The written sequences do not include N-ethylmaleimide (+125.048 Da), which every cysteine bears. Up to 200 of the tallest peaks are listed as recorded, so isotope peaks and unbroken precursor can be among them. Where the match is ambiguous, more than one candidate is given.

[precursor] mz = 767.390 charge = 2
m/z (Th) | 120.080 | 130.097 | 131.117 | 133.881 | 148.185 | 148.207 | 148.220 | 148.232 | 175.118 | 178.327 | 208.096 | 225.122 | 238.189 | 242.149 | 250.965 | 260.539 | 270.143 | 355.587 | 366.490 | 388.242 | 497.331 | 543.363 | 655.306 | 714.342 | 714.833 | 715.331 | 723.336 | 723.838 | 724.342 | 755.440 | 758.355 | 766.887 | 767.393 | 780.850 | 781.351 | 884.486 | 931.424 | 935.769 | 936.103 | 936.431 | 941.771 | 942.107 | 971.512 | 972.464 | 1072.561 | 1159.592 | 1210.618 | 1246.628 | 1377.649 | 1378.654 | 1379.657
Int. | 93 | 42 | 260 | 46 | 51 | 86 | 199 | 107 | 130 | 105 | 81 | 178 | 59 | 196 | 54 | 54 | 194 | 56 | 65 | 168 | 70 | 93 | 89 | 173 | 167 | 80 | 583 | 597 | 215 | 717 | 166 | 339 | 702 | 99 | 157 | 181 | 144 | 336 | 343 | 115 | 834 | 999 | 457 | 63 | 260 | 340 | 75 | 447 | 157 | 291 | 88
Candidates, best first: {"SSLSSTSEPDLAALR": "weak", "SSISSTSEPDLAALR": "weak"}
Interpreted peaks (best match):
y_1: 175.118
b_3-H2O: 270.143
y_5: 543.363
y_7: 755.440
p^2: 767.393
y_8: 884.486
y_9: 971.512
y_10: 1072.561
y_11: 1159.592
y_12: 1246.628

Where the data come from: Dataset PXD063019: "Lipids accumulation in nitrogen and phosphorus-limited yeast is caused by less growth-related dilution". Organisms in this study: Yarrowia lipolytica and Rhodotorula toruloides. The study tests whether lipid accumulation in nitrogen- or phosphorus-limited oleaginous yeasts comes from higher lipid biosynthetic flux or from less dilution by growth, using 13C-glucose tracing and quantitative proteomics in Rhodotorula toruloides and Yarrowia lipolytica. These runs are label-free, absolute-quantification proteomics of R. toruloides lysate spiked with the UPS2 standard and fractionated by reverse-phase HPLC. Sample details: strain: IFO0880; material: cells; method: label-free data-dependent acquisition, Orbitrap Fusion Lumos. Digestion protease: trypsin. Spectra were acquired by HCD fragmentation.